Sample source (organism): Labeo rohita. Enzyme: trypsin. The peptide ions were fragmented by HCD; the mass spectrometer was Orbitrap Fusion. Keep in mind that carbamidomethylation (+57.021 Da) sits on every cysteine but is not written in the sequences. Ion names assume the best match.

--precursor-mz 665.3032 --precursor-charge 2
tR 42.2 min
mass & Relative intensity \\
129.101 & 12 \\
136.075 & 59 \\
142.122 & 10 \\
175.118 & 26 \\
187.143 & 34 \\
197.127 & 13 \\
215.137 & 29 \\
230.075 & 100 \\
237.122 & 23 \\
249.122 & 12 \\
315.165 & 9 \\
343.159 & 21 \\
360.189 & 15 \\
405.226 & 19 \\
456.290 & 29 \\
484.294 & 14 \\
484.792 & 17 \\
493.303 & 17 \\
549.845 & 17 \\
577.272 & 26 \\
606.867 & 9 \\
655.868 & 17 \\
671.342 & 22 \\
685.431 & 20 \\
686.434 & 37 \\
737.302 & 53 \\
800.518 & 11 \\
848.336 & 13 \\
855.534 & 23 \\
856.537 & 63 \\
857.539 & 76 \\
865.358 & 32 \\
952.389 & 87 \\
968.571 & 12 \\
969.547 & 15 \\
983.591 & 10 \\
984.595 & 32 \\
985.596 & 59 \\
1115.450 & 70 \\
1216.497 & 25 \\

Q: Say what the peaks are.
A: 175.118 (y1); 405.226 (y3); 577.272 (y5); 737.302 (y6); 865.358 (y7); 952.389 (y8); 1115.450 (y9); 1216.497 (y10); 215.137 (b2); 848.336 (y7-NH3); 197.127 (b2-H2O); 360.189 (b3-H2O); 187.143 (a2); 136.075 (imm Y)

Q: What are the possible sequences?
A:
#1 ITYSQCGDVMR, near certain, 99%

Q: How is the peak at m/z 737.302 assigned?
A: mz=737.302; ion=y6; description=the last 6 residues (CGDVMR), charge 1+

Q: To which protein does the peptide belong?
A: Myosin light polypeptide 6 isoform X1 (ROHU_029897, A0A498LTG0), residues 85 to 95; number of other genes with the same peptide: 1.

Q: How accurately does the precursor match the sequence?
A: Since the calculated m/z is 665.2999, the error works out to +4.9 ppm.